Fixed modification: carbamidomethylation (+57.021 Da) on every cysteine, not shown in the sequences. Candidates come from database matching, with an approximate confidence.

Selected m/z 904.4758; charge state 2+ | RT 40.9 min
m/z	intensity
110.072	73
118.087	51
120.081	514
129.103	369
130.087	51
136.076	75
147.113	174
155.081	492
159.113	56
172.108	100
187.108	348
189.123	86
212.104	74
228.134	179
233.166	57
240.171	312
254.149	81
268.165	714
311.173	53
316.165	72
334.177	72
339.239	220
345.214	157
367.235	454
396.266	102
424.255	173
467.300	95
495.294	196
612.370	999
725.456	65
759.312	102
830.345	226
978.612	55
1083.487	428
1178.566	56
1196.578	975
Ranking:
#1 KEGEEADAPGVIPGIVGAV, 90%
Mods: none
Calculated mass: 1806.9363 Da
Bond coverage: 7 of 18
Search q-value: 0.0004
From protein: CD99 antigen (CD99, P14209)
Position in protein: 116-134
Taxon: Homo sapiens
Termini: one end was not made by the enzyme
Explained peaks:
y1 118.09
y2 189.12
y3-H2O 228.13
int PGV 254.15
int IPG 268.17
y4 345.21
int PGVI 367.24
int PGIVG 424.26
int PGIVGA 495.29
y7 612.37
y8 725.46
b7 759.31
b8 830.35
y11 978.61
b11 1083.49
b12-H2O 1178.57
b12 1196.58

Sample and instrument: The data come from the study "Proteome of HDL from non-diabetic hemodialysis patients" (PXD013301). The sample was taken from Homo sapiens. The proteins underwent trypsin digestion. Instrument of acquisition: Q Exactive.